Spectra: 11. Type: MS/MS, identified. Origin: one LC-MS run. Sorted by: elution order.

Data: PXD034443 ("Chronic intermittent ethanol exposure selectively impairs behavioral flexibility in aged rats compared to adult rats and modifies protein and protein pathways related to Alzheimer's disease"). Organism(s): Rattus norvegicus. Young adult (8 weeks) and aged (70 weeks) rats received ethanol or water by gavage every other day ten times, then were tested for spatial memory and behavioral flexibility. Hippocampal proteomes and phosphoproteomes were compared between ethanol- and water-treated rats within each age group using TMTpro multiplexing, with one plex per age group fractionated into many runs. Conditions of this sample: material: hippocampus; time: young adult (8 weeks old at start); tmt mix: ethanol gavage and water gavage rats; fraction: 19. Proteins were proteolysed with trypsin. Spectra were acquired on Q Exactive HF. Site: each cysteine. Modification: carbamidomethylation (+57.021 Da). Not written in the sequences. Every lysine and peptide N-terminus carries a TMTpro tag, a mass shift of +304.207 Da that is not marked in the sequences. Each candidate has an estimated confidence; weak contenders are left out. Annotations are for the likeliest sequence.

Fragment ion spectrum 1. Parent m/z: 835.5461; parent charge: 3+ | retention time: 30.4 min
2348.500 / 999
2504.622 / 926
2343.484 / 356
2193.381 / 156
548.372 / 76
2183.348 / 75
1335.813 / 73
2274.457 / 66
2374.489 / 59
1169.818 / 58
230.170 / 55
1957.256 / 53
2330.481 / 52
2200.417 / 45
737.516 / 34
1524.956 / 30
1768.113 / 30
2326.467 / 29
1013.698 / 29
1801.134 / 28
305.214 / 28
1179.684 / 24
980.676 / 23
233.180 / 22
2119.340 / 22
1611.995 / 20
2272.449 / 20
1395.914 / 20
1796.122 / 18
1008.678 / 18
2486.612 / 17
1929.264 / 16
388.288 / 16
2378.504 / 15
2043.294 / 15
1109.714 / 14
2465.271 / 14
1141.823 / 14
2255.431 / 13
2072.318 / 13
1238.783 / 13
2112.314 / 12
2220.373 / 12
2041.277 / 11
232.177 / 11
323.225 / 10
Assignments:
- 305.214: cleaved tag
- 548.372: y2
- 737.516: b1
- 980.676: y3
- 1109.714: y4
- 1141.823: a2
- 1169.818: b2
- 1335.813: y6
- 1395.914: b4
- 1524.956: b5
- 1768.113: y7
- 1929.264: a6
- 1957.256: b6
- 2504.622: prec
Possible identities:
#1 KKPEEKPK, 0.90
Error: -0.2 ppm

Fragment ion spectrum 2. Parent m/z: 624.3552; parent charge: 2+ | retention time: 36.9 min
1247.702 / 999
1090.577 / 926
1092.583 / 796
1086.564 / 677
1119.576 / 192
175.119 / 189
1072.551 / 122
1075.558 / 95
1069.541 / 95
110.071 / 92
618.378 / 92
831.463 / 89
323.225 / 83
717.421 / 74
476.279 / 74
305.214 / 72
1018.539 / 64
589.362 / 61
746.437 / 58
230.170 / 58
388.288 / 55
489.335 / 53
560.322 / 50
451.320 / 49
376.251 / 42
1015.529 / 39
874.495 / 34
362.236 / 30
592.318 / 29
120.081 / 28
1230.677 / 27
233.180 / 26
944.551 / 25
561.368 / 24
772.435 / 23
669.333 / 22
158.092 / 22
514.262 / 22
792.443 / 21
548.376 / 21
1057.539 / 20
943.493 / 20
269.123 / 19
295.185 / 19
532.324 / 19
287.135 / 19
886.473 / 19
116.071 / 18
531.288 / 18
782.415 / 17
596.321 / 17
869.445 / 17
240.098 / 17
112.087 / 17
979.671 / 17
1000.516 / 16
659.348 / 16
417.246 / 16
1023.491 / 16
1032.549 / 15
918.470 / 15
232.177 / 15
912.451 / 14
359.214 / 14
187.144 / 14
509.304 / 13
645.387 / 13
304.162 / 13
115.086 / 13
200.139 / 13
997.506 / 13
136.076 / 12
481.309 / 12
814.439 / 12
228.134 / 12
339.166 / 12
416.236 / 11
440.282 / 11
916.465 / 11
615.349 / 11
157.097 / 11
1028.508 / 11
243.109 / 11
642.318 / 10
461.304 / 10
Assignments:
- 112.087: immonium R-17
- 158.092: y1-17
- 175.119: y1
- 287.135: y2-17
- 304.162: y2
- 305.214: cleaved tag
- 362.236: b1
- 417.246: y3
- 476.279: b2
- 514.262: y4-17
- 531.288: y4
- 561.368: a3
- 589.362: b3
- 615.349: prec-18(2+)
- 642.318: y5-17
- 659.348: y5
- 717.421: b4
- 772.435: y6
- 814.439: b5-17
- 831.463: b5
- 869.445: y7-17
- 886.473: y7
- 944.551: b6
- 1247.702: prec
Possible identities:
#1 GNLQNLER, 0.90
Error: +0.3 ppm

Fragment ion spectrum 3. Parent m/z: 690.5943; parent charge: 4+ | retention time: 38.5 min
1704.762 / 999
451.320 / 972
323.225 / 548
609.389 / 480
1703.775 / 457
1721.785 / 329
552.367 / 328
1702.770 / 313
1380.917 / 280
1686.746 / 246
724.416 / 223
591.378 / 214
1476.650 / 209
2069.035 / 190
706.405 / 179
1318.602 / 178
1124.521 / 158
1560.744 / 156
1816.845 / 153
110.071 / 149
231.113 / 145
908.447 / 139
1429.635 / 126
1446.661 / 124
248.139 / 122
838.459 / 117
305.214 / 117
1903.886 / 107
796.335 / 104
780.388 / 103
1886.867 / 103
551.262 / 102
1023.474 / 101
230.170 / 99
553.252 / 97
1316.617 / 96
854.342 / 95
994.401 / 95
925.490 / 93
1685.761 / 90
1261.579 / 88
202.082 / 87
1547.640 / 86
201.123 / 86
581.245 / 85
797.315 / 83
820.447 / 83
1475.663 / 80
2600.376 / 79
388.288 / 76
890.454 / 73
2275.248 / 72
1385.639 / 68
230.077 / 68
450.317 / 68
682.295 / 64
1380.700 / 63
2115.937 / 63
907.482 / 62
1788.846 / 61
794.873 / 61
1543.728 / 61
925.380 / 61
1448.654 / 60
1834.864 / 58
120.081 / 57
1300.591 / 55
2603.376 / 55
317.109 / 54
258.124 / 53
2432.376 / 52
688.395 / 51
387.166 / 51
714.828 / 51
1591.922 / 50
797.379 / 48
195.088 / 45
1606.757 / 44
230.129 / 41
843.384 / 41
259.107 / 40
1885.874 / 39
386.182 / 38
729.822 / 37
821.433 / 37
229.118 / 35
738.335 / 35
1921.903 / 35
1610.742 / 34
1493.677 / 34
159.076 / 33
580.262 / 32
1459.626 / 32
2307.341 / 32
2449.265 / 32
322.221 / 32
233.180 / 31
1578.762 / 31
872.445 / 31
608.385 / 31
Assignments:
- 110.071: immonium H
- 120.081: immonium F
- 159.076: int(AS)
- 195.088: int(GH)
- 201.123: int(IS)
- 202.082: int(SN)
- 229.118: int(ID)
- 230.077: int(ND)
- 305.214: cleaved tag
- 317.109: int(SND)
- 451.320: y1
- 551.262: b7-17(2+)
- 552.367: y2
- 591.378: y3-18
- 609.389: y3
- 706.405: y4-18
- 724.416: y4
- 738.335: b11-18(2+)
- 794.873: b12-18(2+)
- 820.447: y5-18
- 821.433: y5-17
- 838.459: y5
- 907.482: y6-18
- 925.490: y6
- 1316.617: b10-17
- 1475.663: b11-18
- 1476.650: b11-17
- 1493.677: b11
- 1578.762: a12
- 1606.757: b12
- 1703.775: b13-18
- 1704.762: b13-17
- 1721.785: b13
- 1816.845: b14-18
- 1834.864: b14
- 1903.886: b15-18
- 1921.903: b15
Possible identities:
#1 QFQGHTDGASCIDISNDGTK, 0.90
Error: +0.1 ppm

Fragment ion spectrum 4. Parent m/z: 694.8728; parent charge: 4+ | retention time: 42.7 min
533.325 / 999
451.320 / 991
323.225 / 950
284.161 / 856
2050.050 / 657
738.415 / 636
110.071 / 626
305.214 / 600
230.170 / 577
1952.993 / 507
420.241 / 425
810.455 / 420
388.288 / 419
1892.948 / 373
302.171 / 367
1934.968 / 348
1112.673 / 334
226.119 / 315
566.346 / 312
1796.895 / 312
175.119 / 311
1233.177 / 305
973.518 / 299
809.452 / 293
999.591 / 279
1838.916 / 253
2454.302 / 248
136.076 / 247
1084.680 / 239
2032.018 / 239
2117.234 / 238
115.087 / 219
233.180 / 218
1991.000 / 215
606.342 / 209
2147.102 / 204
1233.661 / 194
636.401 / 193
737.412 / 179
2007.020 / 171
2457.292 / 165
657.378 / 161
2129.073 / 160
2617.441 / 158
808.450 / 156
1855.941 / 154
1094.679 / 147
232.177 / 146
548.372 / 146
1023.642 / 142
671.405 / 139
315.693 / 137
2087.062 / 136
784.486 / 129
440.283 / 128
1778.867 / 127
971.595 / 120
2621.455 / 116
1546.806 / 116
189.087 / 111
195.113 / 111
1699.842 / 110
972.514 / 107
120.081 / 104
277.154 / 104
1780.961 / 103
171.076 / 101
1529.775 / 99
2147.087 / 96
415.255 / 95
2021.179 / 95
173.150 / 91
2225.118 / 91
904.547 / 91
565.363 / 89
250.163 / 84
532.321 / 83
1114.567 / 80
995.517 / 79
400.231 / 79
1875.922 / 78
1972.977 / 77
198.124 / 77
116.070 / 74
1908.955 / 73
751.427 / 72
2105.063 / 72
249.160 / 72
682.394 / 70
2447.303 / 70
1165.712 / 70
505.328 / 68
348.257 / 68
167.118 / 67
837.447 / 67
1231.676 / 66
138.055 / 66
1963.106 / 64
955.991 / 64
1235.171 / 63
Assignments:
- 136.076: immonium Y
- 175.119: y1
- 305.214: cleaved tag
- 400.231: y3
- 420.241: b1
- 505.328: a2
- 533.325: b2
- 657.378: y5
- 1529.775: y13-17
- 1546.806: y13
- 1838.916: y16-17
- 1855.941: y16
- 1934.968: y17-18
- 1952.993: y17
- 2050.050: y18
- 2129.073: y19-18
- 2147.102: y19
- 2457.292: b20-17
Possible identities:
#1 DLPPPPPPDRPYSVGTETRPQR, 0.90
Error: -0.3 ppm
From protein: E3 ubiquitin-protein ligase CBL (Cbl, A0A8I6G3R2)
Taxon: Rattus norvegicus

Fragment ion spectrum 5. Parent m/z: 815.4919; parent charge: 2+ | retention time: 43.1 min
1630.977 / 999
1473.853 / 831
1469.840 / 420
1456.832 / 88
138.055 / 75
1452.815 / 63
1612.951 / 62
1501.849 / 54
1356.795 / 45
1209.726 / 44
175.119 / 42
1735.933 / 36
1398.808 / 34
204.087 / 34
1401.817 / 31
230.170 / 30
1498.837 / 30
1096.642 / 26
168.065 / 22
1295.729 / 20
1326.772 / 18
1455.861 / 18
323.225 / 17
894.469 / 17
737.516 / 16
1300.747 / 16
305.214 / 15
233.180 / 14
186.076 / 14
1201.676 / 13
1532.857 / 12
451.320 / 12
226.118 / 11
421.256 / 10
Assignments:
- 175.119: y1
- 305.214: cleaved tag
- 421.256: y3
- 737.516: b1
- 1096.642: b4
- 1209.726: b5
- 1356.795: b6
- 1455.861: b7
Possible identities:
#1 KACQIFVR, 0.90
Error: +0.7 ppm

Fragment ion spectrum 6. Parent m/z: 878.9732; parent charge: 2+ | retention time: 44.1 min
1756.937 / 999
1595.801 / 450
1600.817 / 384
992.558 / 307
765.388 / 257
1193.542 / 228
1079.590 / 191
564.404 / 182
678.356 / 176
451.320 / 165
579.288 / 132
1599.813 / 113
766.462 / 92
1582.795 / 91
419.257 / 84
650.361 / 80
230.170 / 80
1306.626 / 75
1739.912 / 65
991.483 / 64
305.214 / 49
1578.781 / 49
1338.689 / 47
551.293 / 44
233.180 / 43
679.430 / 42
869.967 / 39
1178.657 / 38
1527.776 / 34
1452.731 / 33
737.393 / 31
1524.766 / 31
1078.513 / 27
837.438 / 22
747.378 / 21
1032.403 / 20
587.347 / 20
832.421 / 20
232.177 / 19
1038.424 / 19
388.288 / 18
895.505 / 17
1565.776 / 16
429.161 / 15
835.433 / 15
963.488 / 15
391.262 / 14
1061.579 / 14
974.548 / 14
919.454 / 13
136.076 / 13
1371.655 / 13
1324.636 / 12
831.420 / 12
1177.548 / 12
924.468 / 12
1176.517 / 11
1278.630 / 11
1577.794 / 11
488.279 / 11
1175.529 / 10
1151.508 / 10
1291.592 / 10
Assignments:
- 305.214: cleaved tag
- 391.262: a1
- 419.257: b1
- 429.161: int(PESD)
- 451.320: y1
- 551.293: a2
- 564.404: y2
- 579.288: b2
- 650.361: a3
- 678.356: b3
- 679.430: y3
- 737.393: a4
- 747.378: b4-18
- 765.388: b4
- 766.462: y4
- 869.967: prec-18(2+)
- 895.505: y5
- 963.488: a6
- 974.548: y6-18
- 991.483: b6
- 992.558: y6
- 1061.579: y7-18
- 1078.513: b7
- 1079.590: y7
- 1175.529: b8-18
- 1176.517: b8-17
- 1178.657: y8
- 1193.542: b8
- 1278.630: a9
- 1306.626: b9
- 1338.689: y9
- 1756.937: prec
Possible identities:
#1 NCVSPESDIK, 0.99
Error: -0.2 ppm

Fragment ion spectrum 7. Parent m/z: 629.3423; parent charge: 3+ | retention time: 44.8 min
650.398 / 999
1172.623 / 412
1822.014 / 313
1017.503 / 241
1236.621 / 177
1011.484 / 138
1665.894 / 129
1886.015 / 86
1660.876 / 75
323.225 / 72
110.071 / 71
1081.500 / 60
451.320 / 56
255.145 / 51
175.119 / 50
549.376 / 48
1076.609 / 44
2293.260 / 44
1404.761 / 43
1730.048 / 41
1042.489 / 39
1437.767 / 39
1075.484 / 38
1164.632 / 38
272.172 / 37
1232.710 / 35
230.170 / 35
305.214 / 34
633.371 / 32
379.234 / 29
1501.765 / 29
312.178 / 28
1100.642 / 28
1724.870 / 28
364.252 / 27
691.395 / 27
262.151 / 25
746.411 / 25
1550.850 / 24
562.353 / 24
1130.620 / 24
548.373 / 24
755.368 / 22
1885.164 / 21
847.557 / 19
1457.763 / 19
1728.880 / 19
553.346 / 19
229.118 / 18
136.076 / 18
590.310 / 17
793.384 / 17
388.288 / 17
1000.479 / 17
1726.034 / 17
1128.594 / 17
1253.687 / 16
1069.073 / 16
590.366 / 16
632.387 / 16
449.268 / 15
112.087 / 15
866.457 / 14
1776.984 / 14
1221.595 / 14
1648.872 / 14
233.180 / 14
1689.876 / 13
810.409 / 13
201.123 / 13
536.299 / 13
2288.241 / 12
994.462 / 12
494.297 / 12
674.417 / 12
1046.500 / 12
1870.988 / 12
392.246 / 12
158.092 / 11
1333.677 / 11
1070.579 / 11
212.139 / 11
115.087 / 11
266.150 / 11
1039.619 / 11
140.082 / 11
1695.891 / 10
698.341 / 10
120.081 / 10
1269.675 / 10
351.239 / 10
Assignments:
- 112.087: immonium R-17
- 158.092: y1-17
- 175.119: y1
- 255.145: y2-17
- 266.150: int(PPA)
- 272.172: y2
- 305.214: cleaved tag
- 364.252: a1
- 379.234: int(PPAL)
- 392.246: b1
- 553.346: y5
- 590.310: b3-64
- 633.371: y6-17
- 650.398: y6
- 746.411: b4-64
- 793.384: b4-17
- 810.409: b4
- 1076.609: y10
- 1172.623: b8-64
- 1232.710: y11
- 1236.621: b8
- 1269.675: b9-64
- 1333.677: b9
- 1437.767: b11-64
- 1501.765: b11
- 1550.850: b12-64
- 1886.015: prec
Possible identities:
#1 SM[+15.9949]DRPLTDPPALPR, 0.99
Error: -0.1 ppm
From protein: A-kinase anchor protein 1, mitochondrial (Akap1, A6HHY7)
Taxon: Rattus norvegicus

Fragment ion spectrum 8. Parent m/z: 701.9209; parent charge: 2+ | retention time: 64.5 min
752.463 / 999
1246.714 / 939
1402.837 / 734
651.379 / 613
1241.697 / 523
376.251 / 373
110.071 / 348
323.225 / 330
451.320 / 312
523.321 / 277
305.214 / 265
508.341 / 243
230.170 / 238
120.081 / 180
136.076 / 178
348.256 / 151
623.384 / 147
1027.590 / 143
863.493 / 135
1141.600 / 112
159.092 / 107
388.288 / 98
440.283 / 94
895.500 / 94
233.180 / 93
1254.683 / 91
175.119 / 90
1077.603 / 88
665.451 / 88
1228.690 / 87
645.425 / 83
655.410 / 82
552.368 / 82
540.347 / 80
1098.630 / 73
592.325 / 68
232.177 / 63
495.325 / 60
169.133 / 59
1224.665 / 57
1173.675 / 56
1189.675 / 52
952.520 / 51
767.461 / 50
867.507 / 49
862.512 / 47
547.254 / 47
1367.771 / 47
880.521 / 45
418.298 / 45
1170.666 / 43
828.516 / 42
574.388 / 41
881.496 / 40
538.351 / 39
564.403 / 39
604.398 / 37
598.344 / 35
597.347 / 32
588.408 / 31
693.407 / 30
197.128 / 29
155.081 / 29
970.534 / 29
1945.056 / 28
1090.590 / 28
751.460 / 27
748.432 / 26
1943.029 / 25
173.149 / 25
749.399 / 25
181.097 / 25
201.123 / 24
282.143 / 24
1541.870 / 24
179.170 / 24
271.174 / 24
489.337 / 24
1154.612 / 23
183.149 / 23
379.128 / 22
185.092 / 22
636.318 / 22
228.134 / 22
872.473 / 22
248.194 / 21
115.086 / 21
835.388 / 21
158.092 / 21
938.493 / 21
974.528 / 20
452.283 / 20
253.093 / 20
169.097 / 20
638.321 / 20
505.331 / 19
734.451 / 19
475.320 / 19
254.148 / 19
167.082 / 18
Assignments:
- 120.081: immonium F
- 305.214: cleaved tag
- 348.256: a1
- 376.251: b1
- 451.320: y1
- 495.325: a2
- 508.341: y2
- 523.321: b2
- 623.384: a3
- 651.379: b3
- 655.410: y3
- 693.407: prec-17(2+)
- 734.451: y4-18
- 748.432: b4
- 752.463: y4
- 863.493: y5-17
- 867.507: a5
- 880.521: y5
- 895.500: b5
- 952.520: b6
- 1027.590: y6
- 1402.837: prec
Possible identities:
#1 AFQPFGK, 0.99
Error: +0.5 ppm

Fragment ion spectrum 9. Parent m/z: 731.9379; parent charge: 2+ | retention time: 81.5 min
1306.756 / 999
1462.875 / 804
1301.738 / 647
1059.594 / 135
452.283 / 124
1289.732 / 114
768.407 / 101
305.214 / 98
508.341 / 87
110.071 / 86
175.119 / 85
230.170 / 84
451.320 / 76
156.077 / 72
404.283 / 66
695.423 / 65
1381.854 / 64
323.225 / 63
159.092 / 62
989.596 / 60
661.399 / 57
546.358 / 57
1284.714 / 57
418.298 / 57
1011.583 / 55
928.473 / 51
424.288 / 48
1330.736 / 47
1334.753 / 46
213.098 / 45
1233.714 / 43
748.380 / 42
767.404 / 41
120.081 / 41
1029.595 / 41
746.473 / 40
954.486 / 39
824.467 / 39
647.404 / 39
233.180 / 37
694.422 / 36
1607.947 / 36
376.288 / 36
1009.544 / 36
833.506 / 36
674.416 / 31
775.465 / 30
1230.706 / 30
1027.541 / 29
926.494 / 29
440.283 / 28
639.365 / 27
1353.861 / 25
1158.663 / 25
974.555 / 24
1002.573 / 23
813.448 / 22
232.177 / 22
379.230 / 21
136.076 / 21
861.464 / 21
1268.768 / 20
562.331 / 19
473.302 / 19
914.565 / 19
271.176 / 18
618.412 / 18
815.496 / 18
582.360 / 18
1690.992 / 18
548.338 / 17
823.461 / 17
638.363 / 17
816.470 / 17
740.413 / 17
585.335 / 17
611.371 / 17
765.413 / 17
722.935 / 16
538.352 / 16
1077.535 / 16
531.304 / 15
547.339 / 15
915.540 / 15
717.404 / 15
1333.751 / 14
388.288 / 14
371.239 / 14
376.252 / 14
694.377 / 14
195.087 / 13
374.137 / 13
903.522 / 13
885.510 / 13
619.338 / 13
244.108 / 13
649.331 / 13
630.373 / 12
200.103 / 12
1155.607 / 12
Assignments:
- 159.092: immonium W
- 175.119: y1
- 271.176: y2-17
- 305.214: cleaved tag
- 376.288: a1
- 404.283: b1
- 531.304: y4
- 548.338: b3
- 630.373: y5
- 647.404: b4
- 717.404: y6
- 722.935: prec-18(2+)
- 746.473: b5
- 815.496: b6-18
- 816.470: y7
- 833.506: b6
- 914.565: b7-18
- 915.540: y8
- 989.596: b8
- 1002.573: y9
- 1059.594: y10
- 1462.875: prec
Possible identities:
#1 VGSVVSVGWLR, 0.90
Error: -1.1 ppm
From protein: Sodium-dependent phosphate transporter 1 (Slc20a1, Q9JJP0)
Taxon: Rattus norvegicus

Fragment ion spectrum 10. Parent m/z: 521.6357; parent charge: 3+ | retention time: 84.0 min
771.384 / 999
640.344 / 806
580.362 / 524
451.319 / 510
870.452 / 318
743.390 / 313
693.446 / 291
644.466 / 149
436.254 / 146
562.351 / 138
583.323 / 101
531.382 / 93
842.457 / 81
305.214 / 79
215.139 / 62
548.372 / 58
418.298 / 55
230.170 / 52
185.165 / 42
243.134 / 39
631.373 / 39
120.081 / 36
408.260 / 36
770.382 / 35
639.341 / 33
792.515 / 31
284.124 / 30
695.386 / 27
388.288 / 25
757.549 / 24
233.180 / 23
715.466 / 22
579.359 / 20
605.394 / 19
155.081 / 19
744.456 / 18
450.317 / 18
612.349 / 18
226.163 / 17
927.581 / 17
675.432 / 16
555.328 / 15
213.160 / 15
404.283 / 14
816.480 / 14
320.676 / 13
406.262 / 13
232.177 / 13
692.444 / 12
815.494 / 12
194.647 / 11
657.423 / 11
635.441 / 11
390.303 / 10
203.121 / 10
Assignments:
- 120.081: immonium F
- 185.165: int(VL-28)
- 213.160: int(VL)
- 215.139: int(LE-28)
- 226.163: y1(2+)
- 243.134: int(LE)
- 305.214: cleaved tag
- 408.260: a1
- 436.254: b1
- 451.319: y1
- 555.328: a2
- 562.351: y2-18
- 580.362: y2
- 583.323: b2
- 612.349: a3
- 640.344: b3
- 675.432: y3-18
- 693.446: y3
- 743.390: a4
- 771.384: b4
- 792.515: y4
- 842.457: a5
- 870.452: b5
Possible identities:
#1 MFGMVLEK, 0.99
Error: -0.3 ppm
From protein: Exportin-2 (Cse1l, A0ABK0L107)
Taxon: Rattus norvegicus

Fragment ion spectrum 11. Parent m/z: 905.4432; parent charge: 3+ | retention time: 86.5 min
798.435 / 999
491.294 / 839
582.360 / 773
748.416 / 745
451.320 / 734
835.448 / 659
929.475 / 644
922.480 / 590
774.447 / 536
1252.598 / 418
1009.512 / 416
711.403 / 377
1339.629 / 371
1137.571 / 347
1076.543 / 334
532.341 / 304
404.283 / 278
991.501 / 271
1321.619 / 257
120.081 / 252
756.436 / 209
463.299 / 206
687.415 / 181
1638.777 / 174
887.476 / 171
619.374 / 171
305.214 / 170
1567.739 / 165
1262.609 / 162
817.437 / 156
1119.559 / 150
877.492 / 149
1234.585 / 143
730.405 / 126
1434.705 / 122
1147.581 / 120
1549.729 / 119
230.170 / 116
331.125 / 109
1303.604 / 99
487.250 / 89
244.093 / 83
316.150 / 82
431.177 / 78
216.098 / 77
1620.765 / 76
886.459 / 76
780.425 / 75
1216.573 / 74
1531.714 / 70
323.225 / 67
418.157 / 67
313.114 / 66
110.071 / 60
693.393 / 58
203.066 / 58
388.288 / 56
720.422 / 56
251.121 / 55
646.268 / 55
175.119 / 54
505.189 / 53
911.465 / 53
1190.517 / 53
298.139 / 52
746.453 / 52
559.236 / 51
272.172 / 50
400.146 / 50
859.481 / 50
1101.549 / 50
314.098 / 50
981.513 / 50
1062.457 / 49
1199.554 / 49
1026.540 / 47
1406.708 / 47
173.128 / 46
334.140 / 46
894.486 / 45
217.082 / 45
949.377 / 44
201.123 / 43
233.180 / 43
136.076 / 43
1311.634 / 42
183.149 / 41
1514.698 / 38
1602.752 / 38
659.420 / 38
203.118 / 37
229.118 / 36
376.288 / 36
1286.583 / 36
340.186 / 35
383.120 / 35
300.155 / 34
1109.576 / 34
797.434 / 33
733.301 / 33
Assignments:
- 120.081: immonium F
- 173.128: int(SL-28)
- 201.123: int(SL)
- 203.066: int(DS)
- 216.098: int(QS)
- 217.082: int(SE)
- 229.118: int(LD)
- 244.093: int(QD)
- 298.139: int(DSL-18)
- 300.155: int(LDA)
- 305.214: cleaved tag
- 313.114: int(SQD-18)
- 316.150: int(DSL)
- 331.125: int(SQD)
- 334.140: int(DAF)
- 376.288: a1
- 404.283: b1
- 418.157: int(SSQD)
- 431.177: int(DSLD)
- 451.320: y1
- 532.341: b2
- 582.360: y2
- 619.374: b3
- 693.393: y3-18
- 711.403: y3
- 720.422: a4
- 730.405: b4-18
- 748.416: b4
- 780.425: y4-18
- 798.435: y4
- 817.437: b5-18
- 835.448: b5
- 894.486: a6
- 911.465: y5-18
- 922.480: b6
- 929.475: y5
- 981.513: a7
- 991.501: b7-18
- 1009.512: b7
- 1076.543: y6
- 1109.576: a8
- 1119.559: b8-18
- 1137.571: b8
- 1147.581: y7
- 1234.585: b9-18
- 1252.598: b9
- 1262.609: y8
- 1311.634: a10
- 1321.619: b10-18
- 1339.629: b10
- 1434.705: b11-18
- 1549.729: b12-18
- 1567.739: b12
- 1620.765: b13-18
- 1638.777: b13
Possible identities:
#1 VQSESSSQDSLDAFMSEMK, 0.99
Error: +0.2 ppm
From protein: Solute carrier family 4 member 1 adaptor protein (Slc4a1ap, A0A8I6A1K0)
Taxon: Rattus norvegicus